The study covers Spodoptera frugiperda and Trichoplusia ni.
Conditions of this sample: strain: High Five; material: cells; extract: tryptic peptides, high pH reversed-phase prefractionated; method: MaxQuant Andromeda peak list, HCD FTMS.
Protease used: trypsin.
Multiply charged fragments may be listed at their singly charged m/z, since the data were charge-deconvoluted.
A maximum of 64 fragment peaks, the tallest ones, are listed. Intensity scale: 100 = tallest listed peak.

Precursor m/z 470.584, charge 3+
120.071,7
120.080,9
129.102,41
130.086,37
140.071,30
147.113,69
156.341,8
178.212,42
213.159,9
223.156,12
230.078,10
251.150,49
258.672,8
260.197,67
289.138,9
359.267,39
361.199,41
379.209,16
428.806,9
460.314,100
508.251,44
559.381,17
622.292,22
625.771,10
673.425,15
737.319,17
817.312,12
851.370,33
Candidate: HLQENDNVTVLK (prob. 99%)
Mods: none; Molecular formula: C60H100N18O21; Intensity explained: 82%; Observed mass: 1408.730 Da
Explained peaks:
120.071,7 [?]
120.080,9 [?]
129.102,41 [y1-H2O]
130.086,37 [y1-NH3]
140.071,30 [?]
147.113,69 [y1]
156.341,8 [?]
178.212,42 [?]
213.159,9 [internal VL]
223.156,12 [a2]
230.078,10 [internal ND]
251.150,49 [b2]
258.672,8 [?]
260.197,67 [y2]
289.138,9 [?]
359.267,39 [y3]
361.199,41 [b3-H2O]
379.209,16 [b3]
428.806,9 [?]
460.314,100 [y4]
508.251,44 [b4]
559.381,17 [y5]
622.292,22 [b5]
625.771,10 [?]
673.425,15 [y6]
737.319,17 [b6]
817.312,12 [?]
851.370,33 [b7]